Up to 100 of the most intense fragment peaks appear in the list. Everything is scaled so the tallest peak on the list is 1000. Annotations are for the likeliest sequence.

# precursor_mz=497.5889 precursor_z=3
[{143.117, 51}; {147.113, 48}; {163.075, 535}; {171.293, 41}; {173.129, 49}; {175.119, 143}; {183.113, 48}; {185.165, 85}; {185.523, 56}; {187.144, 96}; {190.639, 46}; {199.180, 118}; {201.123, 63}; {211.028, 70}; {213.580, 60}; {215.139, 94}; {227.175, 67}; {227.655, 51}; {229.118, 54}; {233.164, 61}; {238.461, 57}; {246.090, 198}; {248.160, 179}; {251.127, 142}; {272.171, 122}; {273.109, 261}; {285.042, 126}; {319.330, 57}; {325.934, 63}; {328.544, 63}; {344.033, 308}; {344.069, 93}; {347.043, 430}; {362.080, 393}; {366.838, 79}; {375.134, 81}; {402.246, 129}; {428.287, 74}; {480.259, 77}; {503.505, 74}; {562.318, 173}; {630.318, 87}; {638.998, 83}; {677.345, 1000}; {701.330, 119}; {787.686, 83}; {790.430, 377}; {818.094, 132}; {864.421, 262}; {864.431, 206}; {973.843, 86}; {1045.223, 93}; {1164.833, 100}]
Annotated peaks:
677.345: y6+
790.430: y7+
246.090: b2+
248.160: y2+
562.318: y5+
701.330: b6+
375.134: b3+
147.113: y1+
First choice: NMELNVLDSLNTK - high
Molecular formula: C62H107N17O23S
Monoisotopic mass: 1489.7446 Da
Mass error: +0.2 ppm
Intensity explained: 28%
Bonds covered: 7 of 12
From protein: AP-3 complex subunit delta-1 (Ap3d1, O54774)
Location: 1009-1021
Taxon: Mus musculus
Order not fixed by the main ion series: N1-M2, L4-V6, S9-N11

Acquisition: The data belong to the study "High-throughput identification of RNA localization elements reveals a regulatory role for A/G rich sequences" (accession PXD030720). Organism of origin: Mus musculus. The digest was prepared with trypsin. Which instrument? Q Exactive HF. Fragments with a clear isotope pattern were recalculated as singly charged ions.